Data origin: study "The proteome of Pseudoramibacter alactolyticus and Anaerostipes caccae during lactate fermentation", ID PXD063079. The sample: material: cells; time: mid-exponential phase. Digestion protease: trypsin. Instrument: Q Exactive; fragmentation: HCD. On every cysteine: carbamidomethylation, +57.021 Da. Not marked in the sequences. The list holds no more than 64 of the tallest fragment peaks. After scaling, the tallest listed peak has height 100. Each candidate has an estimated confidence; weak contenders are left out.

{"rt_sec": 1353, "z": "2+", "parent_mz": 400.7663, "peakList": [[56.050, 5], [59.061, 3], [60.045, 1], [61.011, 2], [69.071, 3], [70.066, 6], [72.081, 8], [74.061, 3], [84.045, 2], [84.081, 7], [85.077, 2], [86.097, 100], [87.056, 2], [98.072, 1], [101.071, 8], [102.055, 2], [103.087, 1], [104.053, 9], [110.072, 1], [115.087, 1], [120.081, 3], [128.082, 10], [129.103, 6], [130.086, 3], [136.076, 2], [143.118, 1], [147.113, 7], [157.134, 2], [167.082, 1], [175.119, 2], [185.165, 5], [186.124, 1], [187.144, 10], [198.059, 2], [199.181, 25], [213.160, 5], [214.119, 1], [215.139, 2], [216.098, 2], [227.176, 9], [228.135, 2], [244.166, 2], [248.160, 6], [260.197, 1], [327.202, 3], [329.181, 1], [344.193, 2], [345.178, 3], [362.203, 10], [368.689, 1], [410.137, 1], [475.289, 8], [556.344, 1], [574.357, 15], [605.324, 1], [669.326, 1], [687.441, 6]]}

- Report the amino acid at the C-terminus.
  Lysine [K].

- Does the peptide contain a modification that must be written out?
  Negative.

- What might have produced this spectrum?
  ILVINTK
Match confidence: 99%

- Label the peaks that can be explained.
  86.10: imm L/I, 199.18: a2, 574.36: y5, 362.20: y3, 227.18: b2, 72.08: imm V, 475.29: y4, 84.08: imm K-NH3, 147.11: y1, 687.44: y6, 129.10: y1-H2O, 248.16: y2, 213.16: int(LV), 185.17: int(LV-CO), 74.06: imm T, 130.09: y1-NH3, 327.20: int(VIN), 345.18: y3-NH3, 87.06: imm N, 216.10: int(NT), 228.14: int(IN), 344.19: y3-H2O, 329.18: int(INT), 556.34: y5-H2O

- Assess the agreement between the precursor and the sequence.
  Expected m/z 400.7656; deviation +1.6 ppm.

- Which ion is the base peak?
  The peak at m/z 86.097 comes from imm L/I, that is, the immonium ion of leucine or isoleucine.